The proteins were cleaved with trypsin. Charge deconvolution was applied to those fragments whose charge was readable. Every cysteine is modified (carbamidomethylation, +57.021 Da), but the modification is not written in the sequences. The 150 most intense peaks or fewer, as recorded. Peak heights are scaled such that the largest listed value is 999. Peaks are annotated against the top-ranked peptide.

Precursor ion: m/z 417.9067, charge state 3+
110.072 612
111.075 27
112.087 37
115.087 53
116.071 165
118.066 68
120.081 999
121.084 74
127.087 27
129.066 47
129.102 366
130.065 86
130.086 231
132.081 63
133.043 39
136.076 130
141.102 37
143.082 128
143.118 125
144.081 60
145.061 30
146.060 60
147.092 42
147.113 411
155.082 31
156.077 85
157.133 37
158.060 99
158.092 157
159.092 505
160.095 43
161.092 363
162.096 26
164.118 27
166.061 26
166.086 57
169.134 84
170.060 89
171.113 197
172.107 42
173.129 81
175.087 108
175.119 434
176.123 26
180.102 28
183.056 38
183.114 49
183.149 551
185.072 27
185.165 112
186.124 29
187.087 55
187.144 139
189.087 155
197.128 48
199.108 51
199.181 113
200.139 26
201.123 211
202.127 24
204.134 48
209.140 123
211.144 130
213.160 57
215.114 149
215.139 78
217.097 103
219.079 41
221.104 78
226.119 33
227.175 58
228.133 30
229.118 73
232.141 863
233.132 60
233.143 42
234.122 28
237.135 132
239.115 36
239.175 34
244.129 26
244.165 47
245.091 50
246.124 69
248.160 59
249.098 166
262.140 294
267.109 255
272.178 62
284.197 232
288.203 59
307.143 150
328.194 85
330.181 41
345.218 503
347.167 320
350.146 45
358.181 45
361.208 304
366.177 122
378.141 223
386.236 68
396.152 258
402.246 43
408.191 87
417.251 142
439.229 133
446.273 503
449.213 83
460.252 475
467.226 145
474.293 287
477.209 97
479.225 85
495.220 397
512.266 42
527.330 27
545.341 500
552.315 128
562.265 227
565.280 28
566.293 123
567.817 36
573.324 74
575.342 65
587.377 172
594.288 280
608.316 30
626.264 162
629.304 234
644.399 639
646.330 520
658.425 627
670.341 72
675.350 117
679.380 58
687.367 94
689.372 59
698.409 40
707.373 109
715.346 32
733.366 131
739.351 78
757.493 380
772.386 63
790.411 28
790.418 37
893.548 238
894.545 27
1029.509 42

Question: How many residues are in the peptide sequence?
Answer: 11 residues long.

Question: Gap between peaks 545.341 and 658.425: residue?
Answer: They sit 113.084 apart, and that matches leucine or isoleucine (L/I) (residue mass 113.084).

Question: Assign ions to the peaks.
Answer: y1 (175.119), y2 (232.141), y4 (446.273), y5 (545.341), y6 (658.425), y7 (757.493), b2 (229.118), b4 (495.220), b5 (594.288), b6 (707.373), y1-NH3 (158.092), y2-NH3 (215.114), y3-NH3 (328.194), y5-H2O (527.330), y10-H2O^2 (567.817), b4-H2O (477.209), a2 (201.123), a4 (467.226), a5 (566.293), a6 (679.380), int(EHV) (366.177), int(EEH-H2O) (378.141), int(EEH) (396.152), H immonium (110.072), R-NH3 immonium (112.087), H immonium+i (111.075), y1+i (176.123), a2+i (202.127), y2+i (233.143)

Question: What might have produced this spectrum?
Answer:
1) VEEHVIVTLGR [firm]

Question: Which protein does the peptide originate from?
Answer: Nucleolar protein 11 (LOC118272354, A0A9R0EMV1, Spodoptera frugiperda), residues 27 to 37.

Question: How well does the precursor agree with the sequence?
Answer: Referenced to the computed m/z of 417.9067, the error is 0.0 ppm.